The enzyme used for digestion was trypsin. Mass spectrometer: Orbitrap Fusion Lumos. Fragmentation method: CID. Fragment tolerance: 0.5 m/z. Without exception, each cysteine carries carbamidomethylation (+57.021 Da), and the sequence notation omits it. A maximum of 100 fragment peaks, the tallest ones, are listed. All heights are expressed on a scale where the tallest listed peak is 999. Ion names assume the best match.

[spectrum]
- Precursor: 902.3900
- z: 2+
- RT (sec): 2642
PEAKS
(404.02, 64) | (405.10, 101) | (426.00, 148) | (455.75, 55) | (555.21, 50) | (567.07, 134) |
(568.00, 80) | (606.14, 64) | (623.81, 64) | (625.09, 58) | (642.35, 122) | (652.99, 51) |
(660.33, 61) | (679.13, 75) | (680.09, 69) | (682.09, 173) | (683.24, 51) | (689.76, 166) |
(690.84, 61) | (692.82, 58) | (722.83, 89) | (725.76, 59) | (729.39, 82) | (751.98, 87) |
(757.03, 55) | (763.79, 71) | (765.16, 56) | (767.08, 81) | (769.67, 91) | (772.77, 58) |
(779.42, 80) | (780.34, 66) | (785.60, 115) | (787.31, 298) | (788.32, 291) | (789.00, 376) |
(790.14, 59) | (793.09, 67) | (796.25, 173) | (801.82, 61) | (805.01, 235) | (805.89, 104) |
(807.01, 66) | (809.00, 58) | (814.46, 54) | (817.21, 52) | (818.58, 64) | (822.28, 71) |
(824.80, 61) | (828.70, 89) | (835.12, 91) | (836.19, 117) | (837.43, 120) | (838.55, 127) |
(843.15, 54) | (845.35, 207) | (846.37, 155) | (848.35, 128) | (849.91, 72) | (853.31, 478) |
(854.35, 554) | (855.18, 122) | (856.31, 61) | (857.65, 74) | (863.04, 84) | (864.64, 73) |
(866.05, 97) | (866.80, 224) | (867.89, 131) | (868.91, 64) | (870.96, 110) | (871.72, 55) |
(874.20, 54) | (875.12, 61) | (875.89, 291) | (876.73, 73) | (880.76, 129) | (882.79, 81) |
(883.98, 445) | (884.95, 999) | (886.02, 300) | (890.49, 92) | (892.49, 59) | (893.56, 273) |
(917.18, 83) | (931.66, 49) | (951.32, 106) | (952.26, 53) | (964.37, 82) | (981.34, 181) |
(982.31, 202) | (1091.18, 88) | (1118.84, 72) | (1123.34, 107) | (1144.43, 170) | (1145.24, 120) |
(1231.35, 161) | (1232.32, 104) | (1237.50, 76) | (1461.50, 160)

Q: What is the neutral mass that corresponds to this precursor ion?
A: 1802.765 Da, i.e. (m/z − 1.00728) × 2.

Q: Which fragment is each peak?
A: y3 (404.02), y4 (567.07), y5 (682.09), y6 (796.25), y7 (853.31), y8 (981.34), y9 (1144.43), y10 (1231.35), y13²⁺ (787.31), b6 (660.33), b8 (951.32), b11 (1237.50), b5-H2O (555.21), precursor-H2O²⁺ (893.56), y5 M+1 (683.24), b8 M+1 (952.26), y9 M+1 (1145.24), y10 M+1 (1232.32)

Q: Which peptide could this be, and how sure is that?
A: ETIDNSYQGNDYQTR
Estimated confidence: 99%

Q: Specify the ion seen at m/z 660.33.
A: m/z 660.33: b6, the first 6 residues (ETIDNS), charge 1+.

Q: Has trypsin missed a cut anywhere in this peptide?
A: The peptide contains none.